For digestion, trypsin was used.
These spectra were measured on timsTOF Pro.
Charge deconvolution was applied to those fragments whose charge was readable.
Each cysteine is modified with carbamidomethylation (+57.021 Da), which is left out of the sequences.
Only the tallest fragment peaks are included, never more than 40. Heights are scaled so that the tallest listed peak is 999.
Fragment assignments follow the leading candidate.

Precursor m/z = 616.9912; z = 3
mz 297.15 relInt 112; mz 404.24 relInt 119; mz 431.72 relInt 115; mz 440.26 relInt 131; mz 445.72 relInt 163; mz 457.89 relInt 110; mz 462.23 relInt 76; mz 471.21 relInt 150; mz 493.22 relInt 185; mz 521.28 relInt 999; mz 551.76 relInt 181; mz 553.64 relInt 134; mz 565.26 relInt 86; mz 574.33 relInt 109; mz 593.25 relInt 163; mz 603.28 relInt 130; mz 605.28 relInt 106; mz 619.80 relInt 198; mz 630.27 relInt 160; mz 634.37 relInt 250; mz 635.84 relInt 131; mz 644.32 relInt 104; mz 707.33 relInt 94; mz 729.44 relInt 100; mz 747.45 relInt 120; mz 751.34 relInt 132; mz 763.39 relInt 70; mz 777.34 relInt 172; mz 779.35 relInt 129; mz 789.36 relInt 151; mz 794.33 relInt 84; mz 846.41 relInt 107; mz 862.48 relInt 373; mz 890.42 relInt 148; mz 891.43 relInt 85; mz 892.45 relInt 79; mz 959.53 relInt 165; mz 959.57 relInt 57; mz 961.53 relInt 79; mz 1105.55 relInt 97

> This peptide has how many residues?
Peptide length = 15 residues.

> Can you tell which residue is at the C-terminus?
Arginine, i.e. R.

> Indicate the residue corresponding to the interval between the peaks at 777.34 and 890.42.
The gap equals 113.08 and corresponds to leucine or isoleucine (L/I), which has a residue mass of 113.08.

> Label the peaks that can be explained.
445.72 b7^2; 493.22 b4; 521.28 y4; 551.76 b9^2; 630.27 b5; 634.37 y5; 747.45 y6; 777.34 b6; 862.48 y7; 890.42 b7; 959.53 y8

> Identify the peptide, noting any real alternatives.
1. (-17.03)-QIMHHFIPDLLFAQR | 99%

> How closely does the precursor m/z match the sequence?
Using the theoretical m/z of 616.9908, one obtains an error of +0.7 ppm.